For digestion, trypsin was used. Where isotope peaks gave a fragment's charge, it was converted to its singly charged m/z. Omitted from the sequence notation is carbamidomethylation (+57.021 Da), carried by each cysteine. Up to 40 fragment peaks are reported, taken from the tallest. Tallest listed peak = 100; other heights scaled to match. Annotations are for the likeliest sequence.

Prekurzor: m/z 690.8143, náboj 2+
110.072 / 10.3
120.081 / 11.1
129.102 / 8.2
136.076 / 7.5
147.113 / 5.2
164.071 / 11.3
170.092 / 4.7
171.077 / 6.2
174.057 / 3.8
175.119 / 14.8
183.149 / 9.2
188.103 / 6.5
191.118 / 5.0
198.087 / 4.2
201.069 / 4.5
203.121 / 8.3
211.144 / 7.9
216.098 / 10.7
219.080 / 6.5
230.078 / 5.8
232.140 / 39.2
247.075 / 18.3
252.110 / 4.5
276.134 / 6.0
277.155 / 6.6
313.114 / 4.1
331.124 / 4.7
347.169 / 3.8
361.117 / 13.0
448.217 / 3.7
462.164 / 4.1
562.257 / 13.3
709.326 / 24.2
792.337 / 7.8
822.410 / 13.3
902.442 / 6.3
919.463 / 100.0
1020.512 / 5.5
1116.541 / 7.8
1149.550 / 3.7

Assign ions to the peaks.
| m/z | ion |
|---|---|
| 175.119 | y1 +R |
| 232.140 | y2 +G |
| 347.169 | y3 +D |
| 448.217 | y4 +T |
| 562.257 | y5 +N |
| 709.326 | y6 +F |
| 822.410 | y7 +L |
| 919.463 | y8 +P |
| 1020.512 | y9 +T |
| 247.075 | b2 +MD |
| 361.117 | b3 +N |
| 462.164 | b4 +T |
| 902.442 | y8-NH3 |
| 1116.541 | y10-H2O |
| 219.080 | a2 |
| 183.149 | int PL-CO |
| 188.103 | int NT-CO |
| 198.087 | int NT-H2O |
| 211.144 | int PL |
| 216.098 | int NT |
| 230.078 | int DN |
| 313.114 | int DNT-H2O |
| 331.124 | int DNT |
| 120.081 | imm F |

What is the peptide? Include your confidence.
MDNTPLFNTDGR, 99%

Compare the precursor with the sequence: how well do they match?
The mass error is +0.1 ppm, as the calculated m/z is 690.8143.

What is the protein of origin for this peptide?
Mannose-1-phosphate guanyltransferase alpha (LOC118277452, A0A2H1WMW3, Spodoptera frugiperda), residues 362 to 373 (other genes whose proteins hold it: 1).

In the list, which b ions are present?
b2, b3 and b4.

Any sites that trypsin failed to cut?
It has none.